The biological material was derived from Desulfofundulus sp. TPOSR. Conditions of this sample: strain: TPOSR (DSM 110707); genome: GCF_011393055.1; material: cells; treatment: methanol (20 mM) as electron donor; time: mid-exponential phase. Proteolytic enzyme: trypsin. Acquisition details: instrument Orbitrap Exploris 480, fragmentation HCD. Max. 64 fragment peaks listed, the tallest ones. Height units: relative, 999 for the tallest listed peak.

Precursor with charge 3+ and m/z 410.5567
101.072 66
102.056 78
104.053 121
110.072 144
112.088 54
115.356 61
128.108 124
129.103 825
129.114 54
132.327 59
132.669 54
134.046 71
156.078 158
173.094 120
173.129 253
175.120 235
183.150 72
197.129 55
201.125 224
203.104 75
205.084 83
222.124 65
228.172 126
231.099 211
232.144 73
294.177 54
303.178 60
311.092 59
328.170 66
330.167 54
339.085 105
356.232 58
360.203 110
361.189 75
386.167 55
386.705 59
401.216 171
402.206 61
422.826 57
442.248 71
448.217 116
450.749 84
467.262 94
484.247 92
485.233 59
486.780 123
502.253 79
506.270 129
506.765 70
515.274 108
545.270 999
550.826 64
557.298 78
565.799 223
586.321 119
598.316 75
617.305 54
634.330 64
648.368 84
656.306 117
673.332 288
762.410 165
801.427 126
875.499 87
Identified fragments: y(1) at 175.120 | y(2) at 232.144 | y(3) at 361.189 | y(4) at 448.217 | y(5) at 545.270 | y(6) at 673.332 | y(7) at 801.427 | y(7) 2+ at 401.216 | y(8) 2+ at 450.749 | y(9) 2+ at 515.274 | y(10) 2+ at 565.799 | b(2) at 201.125 | b(3) at 330.167 | y(6)-NH3 at 656.306 | y(6)-H2O 2+ at 328.170 | y(9)-H2O 2+ at 506.270 | y(9)-NH3 2+ at 506.765 | a(2) at 173.129 | internal TE-CO at 203.104 | internal VK at 228.172 | internal TE at 231.099 | internal VKQ at 356.232 | immonium Q at 101.072 | immonium E at 102.056 | immonium R-NH3 at 112.088 | immonium R at 129.114
Call: VTEVKQPSEGR, 0.99
Mods: none
Molecular formula: C51H88N16O19
Matched intensity: 51%
Backbone bonds with an ion: 10 of 10
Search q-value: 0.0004
Protein match: Iron only hydrogenase large subunit, C-terminal domain (SAMN02745219_01256, A0A1M6EN10)
Neutral mass: 1228.648 Da